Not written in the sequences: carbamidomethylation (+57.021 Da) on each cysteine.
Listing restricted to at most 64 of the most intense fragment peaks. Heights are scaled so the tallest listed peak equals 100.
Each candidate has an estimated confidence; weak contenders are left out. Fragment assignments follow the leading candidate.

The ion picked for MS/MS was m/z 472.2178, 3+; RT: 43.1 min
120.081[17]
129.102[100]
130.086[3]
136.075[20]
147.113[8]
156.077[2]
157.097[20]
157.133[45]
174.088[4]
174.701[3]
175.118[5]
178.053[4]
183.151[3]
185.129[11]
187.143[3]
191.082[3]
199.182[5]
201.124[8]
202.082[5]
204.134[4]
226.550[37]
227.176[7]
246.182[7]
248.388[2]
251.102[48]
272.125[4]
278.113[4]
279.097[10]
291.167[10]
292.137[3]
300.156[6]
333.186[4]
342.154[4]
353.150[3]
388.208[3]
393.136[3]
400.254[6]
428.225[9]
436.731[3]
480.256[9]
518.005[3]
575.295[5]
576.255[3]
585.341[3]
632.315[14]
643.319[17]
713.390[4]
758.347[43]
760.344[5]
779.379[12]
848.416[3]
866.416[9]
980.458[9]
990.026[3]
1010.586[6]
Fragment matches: y1 +K at 147.113; y2 +G at 204.134; y3 +S at 291.167; y4 +H at 428.225; y5 +F at 575.295; y6 +G at 632.315; y7 +F at 779.379; y8 +S at 866.416; y9 +N at 980.458; b2 +GV at 157.097; b3 +D at 272.125; y1-17 at 130.086; a2 at 129.102; int. NS-28 at 174.088; int. NS at 202.082; int. DY-28 at 251.102; int. YN at 278.113; int. DY at 279.097; int. GFH at 342.154; immonium F at 120.081; immonium Y at 136.075
Top hit: GVDYNSFGFHSGK
ID confidence: almost certain
Modified residues: none; Molecular formula: C64H87N17O20; Theoretical neutral mass: 1413.6313 Da; Error: +0.2 ppm; Explained intensity: 54%; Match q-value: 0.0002; Stretches of unproven order: G1-V2
Looks chimeric with: AIDYFTGR/2 at m/z 471.74, with y1 at 175.118; b2 at 185.129; b3 at 300.156; y3 at 333.186; y4 at 480.256; y5 at 643.319; y6 at 758.347

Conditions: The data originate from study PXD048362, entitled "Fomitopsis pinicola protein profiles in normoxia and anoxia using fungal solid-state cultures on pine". Sample origin: Fomitopsis pinicola. The enzyme used for digestion was trypsin. Spectra from Orbitrap Exploris 480.